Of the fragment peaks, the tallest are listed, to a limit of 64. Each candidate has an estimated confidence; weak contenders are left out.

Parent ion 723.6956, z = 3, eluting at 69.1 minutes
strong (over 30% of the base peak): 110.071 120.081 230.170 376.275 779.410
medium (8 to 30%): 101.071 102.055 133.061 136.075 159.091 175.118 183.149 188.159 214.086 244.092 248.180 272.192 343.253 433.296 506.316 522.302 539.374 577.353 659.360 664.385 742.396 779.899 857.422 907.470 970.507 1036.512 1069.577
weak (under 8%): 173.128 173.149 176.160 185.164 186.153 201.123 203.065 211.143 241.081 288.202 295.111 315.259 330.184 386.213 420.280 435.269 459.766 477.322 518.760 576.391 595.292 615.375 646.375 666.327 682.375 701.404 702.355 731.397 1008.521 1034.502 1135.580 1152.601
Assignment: (tmt)-LYASDQEVLDM(ox)HSFLR
Reliability: 0.99
Runners-up: none close
Chemical formula: C93[13C]4H150N23[15N]O30S | Error: -5.8 ppm | Explained intensity: 67% | Cleavages seen: 13 of 15 | Protein: Protein PML (Pml, Q60953) | Organism: Mus musculus | Neutral mass: 2168.065 Da | Residues whose order the peaks leave open: L9-M11
Fragment ions:
101.071,imm Q
102.055,imm E
110.071,imm H
120.081,imm F
136.075,imm Y
175.118,y1
203.065,SD internal
230.170,whole tag
244.092,DQ internal
288.202,y2
315.259,a1
330.184,y5(2+)
343.253,b1
435.269,y3
506.316,b2
522.302,y4
577.353,b3
646.375,b4-H2O
659.360,y5
664.385,b4
742.396,y6-CH4SO
779.410,b5
857.422,y7-CH4SO
907.470,b6
970.507,y8-CH4SO
1008.521,a7
1034.502,y8
1036.512,b7
1069.577,y9-CH4SO
1135.580,b8

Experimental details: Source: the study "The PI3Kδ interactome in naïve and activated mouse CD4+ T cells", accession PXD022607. Species sampled: Mus musculus. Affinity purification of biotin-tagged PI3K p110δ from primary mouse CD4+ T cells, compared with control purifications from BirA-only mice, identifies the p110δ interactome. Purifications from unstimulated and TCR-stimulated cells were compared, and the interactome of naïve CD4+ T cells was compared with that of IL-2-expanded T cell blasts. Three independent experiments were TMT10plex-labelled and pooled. Cleaved with trypsin. Run on Q Exactive Plus, fragmented with HCD.